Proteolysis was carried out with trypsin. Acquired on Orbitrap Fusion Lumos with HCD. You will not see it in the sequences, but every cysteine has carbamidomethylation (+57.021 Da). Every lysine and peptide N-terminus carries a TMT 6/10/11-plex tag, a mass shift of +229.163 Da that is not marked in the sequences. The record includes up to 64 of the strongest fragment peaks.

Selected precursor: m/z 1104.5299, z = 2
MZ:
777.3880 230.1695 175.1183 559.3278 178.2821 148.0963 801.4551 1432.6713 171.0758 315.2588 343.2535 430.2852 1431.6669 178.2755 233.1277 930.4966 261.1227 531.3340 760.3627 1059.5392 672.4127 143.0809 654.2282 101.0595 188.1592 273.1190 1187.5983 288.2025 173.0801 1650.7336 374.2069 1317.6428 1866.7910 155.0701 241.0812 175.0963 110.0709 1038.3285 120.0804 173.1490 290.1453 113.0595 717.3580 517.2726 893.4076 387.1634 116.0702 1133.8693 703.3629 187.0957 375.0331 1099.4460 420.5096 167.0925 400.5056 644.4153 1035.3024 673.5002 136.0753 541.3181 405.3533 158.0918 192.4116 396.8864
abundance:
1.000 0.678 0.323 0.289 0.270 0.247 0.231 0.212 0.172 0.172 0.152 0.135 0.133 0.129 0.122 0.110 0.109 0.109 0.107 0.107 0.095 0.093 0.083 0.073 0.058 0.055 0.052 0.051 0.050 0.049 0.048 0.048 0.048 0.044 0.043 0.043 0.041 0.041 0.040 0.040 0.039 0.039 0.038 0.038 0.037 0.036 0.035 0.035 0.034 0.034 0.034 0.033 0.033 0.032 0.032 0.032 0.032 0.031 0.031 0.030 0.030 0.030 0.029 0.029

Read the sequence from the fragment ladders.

The precursor has m/z 1104.5299 and charge 2+, which gives a neutral mass of 2207.045 Da.

Stepping through the y ions from the C-terminus, beginning from water plus a proton (19.018):
y1 175.1183: +156.1005 = R
y2 290.1453: +115.0270 = D
y4 517.2726: +227.1273 = possibly A + R, or L/I + N, or Q + V (order not shown)
y6 777.3880: +260.1154 = possibly L/I + M(+15.99), or P + Y (order not shown)
Last y ion to MH+: 1430.66 = a gap, left open

Take a proton (1.007) as the start and read the b series from the N-terminus:
b1 343.2535: +342.2462 = L/I with the terminal +229.16
b2 430.2852: +87.0317 = S
b3 559.3278: +129.0426 = E
b4 672.4127: +113.0849 = L/I
b5 801.4551: +129.0424 = E
b6 930.4966: +129.0415 = E
b7 1059.5392: +129.0426 = E
b8 1187.5983: +128.0591 = Q
b10 1431.6669: +244.0686 = possibly D + E, or M(+15.99) + P (order not shown)

Result: LSELEEEQ(244.0686 Da)(260.1154 Da)(227.1273 Da)DR, incomplete where a mass is shown. Read L as L or I.

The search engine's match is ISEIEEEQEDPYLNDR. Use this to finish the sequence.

Gap 244.0686 -> ED (244.070)
Gap 260.1154 -> PY (260.116)
Gap 227.1273 -> LN (227.127)
The peptide's calculated mass is 2207.043 Da.

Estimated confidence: 99%
Annotated peaks: immonium Y (136.08) | y1-NH3 (158.09) | y1 (175.12) | tag ion (230.17) | int(PY-CO) (233.13) | int(PY) (261.12) | y2-NH3 (273.12) | y2 (290.15) | a1 (315.26) | b1 (343.25) | int(PYL) (374.21) | y3-NH3 (387.16) | b2 (430.29) | y4 (517.27) | a3 (531.33) | b3-H2O (541.32) | b3 (559.33) | a4 (644.42) | b4 (672.41) | y6-NH3 (760.36) | y6 (777.39) | b5 (801.46) | b6 (930.50) | b7 (1059.54) | b8 (1187.60) | b10 (1431.67) | b10+i (1432.67)